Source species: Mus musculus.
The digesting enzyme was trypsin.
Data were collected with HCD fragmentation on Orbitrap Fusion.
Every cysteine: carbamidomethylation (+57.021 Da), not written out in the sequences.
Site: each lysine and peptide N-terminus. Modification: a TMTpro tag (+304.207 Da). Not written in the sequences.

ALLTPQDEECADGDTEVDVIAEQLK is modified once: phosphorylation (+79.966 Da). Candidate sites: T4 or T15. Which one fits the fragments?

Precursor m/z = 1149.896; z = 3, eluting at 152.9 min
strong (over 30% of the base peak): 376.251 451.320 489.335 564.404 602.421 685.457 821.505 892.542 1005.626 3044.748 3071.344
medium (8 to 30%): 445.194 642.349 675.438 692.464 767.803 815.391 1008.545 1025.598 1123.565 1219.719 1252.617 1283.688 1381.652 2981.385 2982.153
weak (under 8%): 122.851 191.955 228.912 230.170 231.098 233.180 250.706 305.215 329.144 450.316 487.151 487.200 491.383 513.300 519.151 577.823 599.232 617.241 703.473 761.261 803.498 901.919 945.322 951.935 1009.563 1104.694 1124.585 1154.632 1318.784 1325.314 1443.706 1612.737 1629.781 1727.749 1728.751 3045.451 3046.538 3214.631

T4 is the modified position, so the peptide reads ALLT[Phospho]PQDEECADGDTEVDVIAEQLK. Compatible with b6 at 1008.545, b7 at 1123.565 and b9 at 1381.652: T4. Not compatible: T15.

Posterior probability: 0.99
Peak labels:
685.457  b4-H3PO4
451.320  y1
892.542  y5
564.404  y2
602.421  b3
376.251  b1
821.505  y4
489.335  b2
1005.626  y6
692.464  y3
1219.719  y8
1381.652  b9
1008.545  b6
1123.565  b7
1283.688  b9-H3PO4
1252.617  b8
1025.598  b7-H3PO4
675.438  y3-NH3
445.194  internal DTEV
599.232  internal PQDEE
1318.784  y9
1612.737  b11
231.098  internal TE
1104.694  y7
1728.751  b12 13C
803.498  y4-H2O
1154.632  b8-H3PO4
305.215  tag ion
1727.749  b12
329.144  internal AEQ
1443.706  b10-H3PO4
1629.781  b12-H3PO4